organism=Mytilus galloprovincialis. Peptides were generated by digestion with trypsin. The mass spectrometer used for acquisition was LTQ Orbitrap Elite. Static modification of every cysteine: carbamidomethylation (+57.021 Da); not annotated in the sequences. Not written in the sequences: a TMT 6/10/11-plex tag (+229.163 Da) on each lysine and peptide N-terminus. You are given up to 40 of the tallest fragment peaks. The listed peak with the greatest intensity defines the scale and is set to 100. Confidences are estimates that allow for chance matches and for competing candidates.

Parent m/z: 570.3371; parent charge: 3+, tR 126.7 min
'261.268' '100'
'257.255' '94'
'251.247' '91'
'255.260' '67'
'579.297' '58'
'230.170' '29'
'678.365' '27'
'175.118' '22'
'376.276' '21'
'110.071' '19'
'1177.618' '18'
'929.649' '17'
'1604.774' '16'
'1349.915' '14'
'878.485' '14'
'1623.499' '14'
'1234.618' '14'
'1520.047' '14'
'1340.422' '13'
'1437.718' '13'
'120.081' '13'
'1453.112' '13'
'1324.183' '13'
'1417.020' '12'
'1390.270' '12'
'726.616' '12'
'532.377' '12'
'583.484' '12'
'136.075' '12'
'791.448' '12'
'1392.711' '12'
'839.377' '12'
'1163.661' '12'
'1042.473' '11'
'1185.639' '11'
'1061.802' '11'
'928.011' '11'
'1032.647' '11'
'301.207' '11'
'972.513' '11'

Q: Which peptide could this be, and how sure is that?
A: AYDVLSIADKR
Assignment confidence: firm

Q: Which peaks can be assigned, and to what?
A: y1 at 175.118, y2 at 532.377, b1 at 301.207, b3 at 579.297, b4 at 678.365, b5 at 791.448, b6 at 878.485, b9 at 1177.618, imm. Y at 136.075, whole tag at 230.170